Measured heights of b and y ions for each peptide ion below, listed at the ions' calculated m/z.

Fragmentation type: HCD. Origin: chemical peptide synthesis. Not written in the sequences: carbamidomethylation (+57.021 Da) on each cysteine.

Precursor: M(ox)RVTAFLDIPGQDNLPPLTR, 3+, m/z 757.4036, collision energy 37
175.119 17 y(1)+
276.167 6 y(2)+
292.182 12 y(5)++
486.303 17 y(4)+
575.297 15 b(5)+
583.356 100 y(5)+
604.325 12 y(11)++
696.440 14 y(6)+
722.365 24 b(6)+
810.483 24 y(7)+
925.510 19 y(8)+
950.476 80 b(8)+
1063.560 14 b(9)+
1110.590 21 y(10)+
1207.643 42 y(11)+
1217.635 9 b(11)+

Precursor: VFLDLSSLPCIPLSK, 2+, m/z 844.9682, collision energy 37
147.113 5 y(1)+
234.145 19 y(2)+
247.144 37 b(2)+
347.229 5 y(3)+
360.228 2 b(3)+
444.282 100 y(4)+
475.255 11 b(4)+
557.366 6 y(5)+
588.339 2 b(5)+
717.396 3 y(6)+
814.449 41 y(7)+
927.533 6 y(8)+
1014.565 5 y(9)+
1101.597 8 y(10)+
1329.708 3 y(12)+

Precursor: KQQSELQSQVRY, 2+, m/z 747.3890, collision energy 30
182.081 2 y(1)+
257.161 28 b(2)+
338.182 23 y(2)+
385.219 20 b(3)+
437.251 11 y(3)+
472.251 5 b(4)+
565.309 13 y(4)+
601.294 9 b(5)+
619.312 2 y(10)++
652.341 52 y(5)+
656.852 23 b(11)++
683.341 13 y(11)++
714.378 10 b(6)+
780.400 48 y(6)+
842.437 7 b(7)+
893.484 49 y(7)+
929.469 3 b(8)+
1022.527 26 y(8)+
1057.527 5 b(9)+
1109.559 71 y(9)+
1156.596 4 b(10)+
1237.617 100 y(10)+
1365.676 28 y(11)+

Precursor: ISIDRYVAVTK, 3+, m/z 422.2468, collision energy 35
147.113 86 y(1)+
201.123 25 b(2)+
248.160 77 y(2)+
347.229 11 y(3)+
418.266 11 y(4)+
418.753 11 y(7)++
476.267 14 y(8)++
532.809 28 y(9)++
576.325 100 y(10)++
918.504 5 b(8)+
951.526 5 y(8)+

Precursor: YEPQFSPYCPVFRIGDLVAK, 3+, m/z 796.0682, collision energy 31
147.113 21 y(1)+
218.150 25 y(2)+
293.113 23 b(2)+
317.218 6 y(3)+
430.302 20 y(4)+
518.225 3 b(4)+
545.329 3 y(5)+
602.351 4 y(6)+
607.866 7 y(11)++
665.293 4 b(5)+
687.882 13 y(12)++
715.435 2 y(7)+
769.413 7 y(13)++
817.940 98 y(14)++
861.456 66 y(15)++
871.536 3 y(8)+
934.990 100 y(16)++
999.019 12 y(17)++
1018.604 2 y(9)+
1047.546 32 y(18)++
1214.726 20 y(11)+
1374.756 4 y(12)+
1634.872 4 y(14)+